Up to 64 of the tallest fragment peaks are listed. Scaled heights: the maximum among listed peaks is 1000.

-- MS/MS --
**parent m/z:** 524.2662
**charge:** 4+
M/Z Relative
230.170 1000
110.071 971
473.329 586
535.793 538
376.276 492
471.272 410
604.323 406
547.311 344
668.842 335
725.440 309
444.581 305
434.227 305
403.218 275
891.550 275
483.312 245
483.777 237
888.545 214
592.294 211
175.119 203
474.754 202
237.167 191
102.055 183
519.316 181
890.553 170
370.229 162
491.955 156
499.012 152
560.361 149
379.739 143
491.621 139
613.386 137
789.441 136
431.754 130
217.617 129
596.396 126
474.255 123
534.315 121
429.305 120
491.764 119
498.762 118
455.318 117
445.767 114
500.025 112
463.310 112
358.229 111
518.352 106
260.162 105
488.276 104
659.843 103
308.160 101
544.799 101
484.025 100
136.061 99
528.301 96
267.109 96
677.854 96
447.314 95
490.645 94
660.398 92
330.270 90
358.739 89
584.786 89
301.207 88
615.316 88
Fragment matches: y1 +K(tmt) (376.276); y8++ (584.786); b2 +(tmt)-GM(ox) (434.227); b3 +I (547.311); b4 +I (660.398); b5 +E (789.441); y4-H3PO4 (613.386); y7-H3PO4++ (471.272); y8-H3PO4++ (535.793); y9-H3PO4++ (604.323); y10-H3PO4++ (668.842); b2-CH4SO (370.229); b3-CH4SO (483.312); b4-CH4SO (596.396); b5-CH4SO (725.440); a3 (519.316); immonium E (102.055); immonium H (110.071); intact tag (230.170)
Peptide: (tmt)-GM(ox)IIEHEGDRPAS(ph)K(tmt)
Estimated confidence: almost certain
Next best: nothing close
Precursor error: -1.2 ppm | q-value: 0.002 | From protein: Sodium/calcium exchanger 1 (Slc8a1, Q01728) | Location: 270-283 | Protein's organism: Rattus norvegicus | Residues whose order the peaks leave open: G1-M2, E7-S13

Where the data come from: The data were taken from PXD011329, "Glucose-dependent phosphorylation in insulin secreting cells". This one is from Rattus norvegicus. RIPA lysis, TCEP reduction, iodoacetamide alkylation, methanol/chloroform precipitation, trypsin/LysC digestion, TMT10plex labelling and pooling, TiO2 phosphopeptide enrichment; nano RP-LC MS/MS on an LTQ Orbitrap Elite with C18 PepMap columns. Proteolysis: trypsin. Measured on LTQ Orbitrap Elite.